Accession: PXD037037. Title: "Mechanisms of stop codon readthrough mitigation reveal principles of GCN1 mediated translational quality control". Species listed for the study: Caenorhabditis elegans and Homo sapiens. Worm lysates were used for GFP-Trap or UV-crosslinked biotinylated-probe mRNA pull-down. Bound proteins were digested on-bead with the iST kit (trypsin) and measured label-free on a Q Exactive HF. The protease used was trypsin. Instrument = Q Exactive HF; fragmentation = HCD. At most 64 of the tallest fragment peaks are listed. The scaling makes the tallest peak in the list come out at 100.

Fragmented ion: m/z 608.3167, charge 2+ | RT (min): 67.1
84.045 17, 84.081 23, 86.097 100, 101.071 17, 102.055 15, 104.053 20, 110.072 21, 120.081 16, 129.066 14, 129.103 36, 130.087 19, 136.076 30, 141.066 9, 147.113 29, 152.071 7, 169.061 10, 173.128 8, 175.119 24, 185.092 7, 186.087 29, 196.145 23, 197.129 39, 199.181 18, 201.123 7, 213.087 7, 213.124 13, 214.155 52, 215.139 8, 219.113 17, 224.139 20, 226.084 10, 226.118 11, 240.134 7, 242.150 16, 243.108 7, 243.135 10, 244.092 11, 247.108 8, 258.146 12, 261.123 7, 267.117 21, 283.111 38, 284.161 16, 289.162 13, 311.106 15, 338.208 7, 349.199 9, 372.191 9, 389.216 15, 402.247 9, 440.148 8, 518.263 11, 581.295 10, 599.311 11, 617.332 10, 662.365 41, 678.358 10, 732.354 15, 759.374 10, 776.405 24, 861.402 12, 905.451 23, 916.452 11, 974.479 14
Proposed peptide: QLLEDVENQK
Certainty: almost certain
Molecular formula: C51H86N14O20; Intensity explained: 42%; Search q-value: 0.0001; Source protein: Nuclear anchorage protein 1 (anc-1, Q9N4M4); Species: Caenorhabditis elegans; Observed mass: 1214.619 Da; Residues the ladder does not order: Q1-L2, N8-Q9
Peak annotations:
m/z 84.05: imm E-18
m/z 84.08: imm K-17
m/z 86.10: imm L/I
m/z 101.07: a1
m/z 102.06: imm E
m/z 129.10: y1-18
m/z 130.09: y1-17
m/z 147.11: y1
m/z 214.16: a2
m/z 224.14: b2-18
m/z 242.15: b2
m/z 258.15: y2-17
m/z 338.21: b3-17
m/z 372.19: y3-17
m/z 389.22: y3
m/z 518.26: y4
m/z 581.30: b5-18
m/z 599.31: b5
m/z 617.33: y5
m/z 732.35: y6
m/z 861.40: y7
m/z 974.48: y8